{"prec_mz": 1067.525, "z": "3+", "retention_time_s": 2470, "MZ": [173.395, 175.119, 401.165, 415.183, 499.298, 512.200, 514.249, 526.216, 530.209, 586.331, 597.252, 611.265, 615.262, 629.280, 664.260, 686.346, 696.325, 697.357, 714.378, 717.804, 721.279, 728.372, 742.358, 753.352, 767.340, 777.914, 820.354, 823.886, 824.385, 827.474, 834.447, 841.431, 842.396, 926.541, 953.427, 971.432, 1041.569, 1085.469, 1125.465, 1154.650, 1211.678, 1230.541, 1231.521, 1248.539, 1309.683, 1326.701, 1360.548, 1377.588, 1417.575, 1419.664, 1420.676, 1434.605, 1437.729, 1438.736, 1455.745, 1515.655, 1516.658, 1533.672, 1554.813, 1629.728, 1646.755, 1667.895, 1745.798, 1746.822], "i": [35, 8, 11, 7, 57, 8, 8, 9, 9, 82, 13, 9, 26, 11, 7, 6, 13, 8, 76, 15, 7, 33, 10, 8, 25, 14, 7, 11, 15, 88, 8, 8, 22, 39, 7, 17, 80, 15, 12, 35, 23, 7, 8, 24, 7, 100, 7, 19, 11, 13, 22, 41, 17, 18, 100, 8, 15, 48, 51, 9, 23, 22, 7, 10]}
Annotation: y1 +R 175.119, y4 +PNL 499.298, y5 +S 586.331, y7 +IQ 827.474, y8 +V 926.541, y9 +D 1041.569, y10 +L 1154.650, y11 +G 1211.678, y12 +N(deam) 1326.701, y13 +E 1455.745, y13++ 728.372, y14 +V 1554.813, y14++ 777.914, y15 +I 1667.895, y15++ 834.447, b6 615.262, b8 +VQ 842.396, b9 +E 971.432, b10 +N 1085.469, b11 +Y 1248.539, b12 +E 1377.588, b13 +G 1434.605, b14 +V 1533.672, b15 +I 1646.755, y6-NH3 697.357, y12-NH3 1309.683, y13-H2O 1437.729, b5-H2O 526.216, b6-H2O 597.252, b7-H2O 696.325, b8-H2O 824.385, b9-H2O 953.427, b11-NH3 1231.521, b12-NH3 1360.548, b13-NH3 1417.575, b14-H2O 1515.655, b15-NH3 1629.728, internal VEN(deam)G 401.165, internal AVED 415.183, y13-H2O 13C 1438.736
Rank 1: EAVEDAVQENYEGVIVEN(deam)GLDVIQSPNLR (tentative, 40%)

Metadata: The sample is from Ferrimicrobium acidiphilum DSM 19497. Experimental condition: run type: fraction series; strain: DSM 19497; material: cells; fraction: basic reverse phase fraction 06. The proteins were cleaved with trypsin. Measured on Orbitrap Fusion (HCD).